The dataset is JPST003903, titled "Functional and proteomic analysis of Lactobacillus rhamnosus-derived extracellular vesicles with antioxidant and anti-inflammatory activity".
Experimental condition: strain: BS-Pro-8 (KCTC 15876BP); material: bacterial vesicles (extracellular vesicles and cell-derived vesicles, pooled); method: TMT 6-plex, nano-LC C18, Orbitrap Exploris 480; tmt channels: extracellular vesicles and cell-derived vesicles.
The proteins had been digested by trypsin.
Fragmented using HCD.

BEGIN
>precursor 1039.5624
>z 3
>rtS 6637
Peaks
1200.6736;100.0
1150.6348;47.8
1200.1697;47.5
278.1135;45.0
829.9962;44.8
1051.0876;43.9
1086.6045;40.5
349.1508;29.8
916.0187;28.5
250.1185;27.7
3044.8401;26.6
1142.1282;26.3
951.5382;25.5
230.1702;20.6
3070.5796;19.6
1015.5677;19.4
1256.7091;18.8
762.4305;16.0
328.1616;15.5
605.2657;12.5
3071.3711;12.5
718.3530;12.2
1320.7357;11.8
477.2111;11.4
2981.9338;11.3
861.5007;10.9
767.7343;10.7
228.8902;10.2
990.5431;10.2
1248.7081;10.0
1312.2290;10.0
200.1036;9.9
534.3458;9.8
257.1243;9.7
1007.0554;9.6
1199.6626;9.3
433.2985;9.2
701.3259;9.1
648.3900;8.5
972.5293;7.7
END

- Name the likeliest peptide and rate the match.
  NYAQQLVQAAQAGDTK(+229.16)PIEVNNTGK(+229.16)
Estimated confidence: 0.99

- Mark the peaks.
  y2 433.2985, y3 534.3458, y4 648.3900, y5 762.4305, y6 861.5007, y7 990.5431, y9 1200.6736, y11++ 829.9962, y13++ 916.0187, y14++ 951.5382, y15++ 1015.5677, y16++ 1051.0876, y17++ 1086.6045, y18++ 1150.6348, y19++ 1200.1697, y20++ 1256.7091, y21++ 1320.7357, b2 278.1135, b3 349.1508, b4 477.2111, b5 605.2657, b6 718.3530, y7-H2O 972.5293, y15-NH3++ 1007.0554, y18-NH3++ 1142.1282, y21-NH3++ 1312.2290, b6-NH3 701.3259, a2 250.1185, internal AQ 200.1036, internal QQ 257.1243, internal AQQ 328.1616, cleaved tag 230.1702

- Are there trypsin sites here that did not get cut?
  No site was missed.

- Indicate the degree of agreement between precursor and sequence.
  Since the calculated m/z is 1039.5629, the error works out to -0.4 ppm.

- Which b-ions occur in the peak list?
  b2, b3, b4, b5 and b6.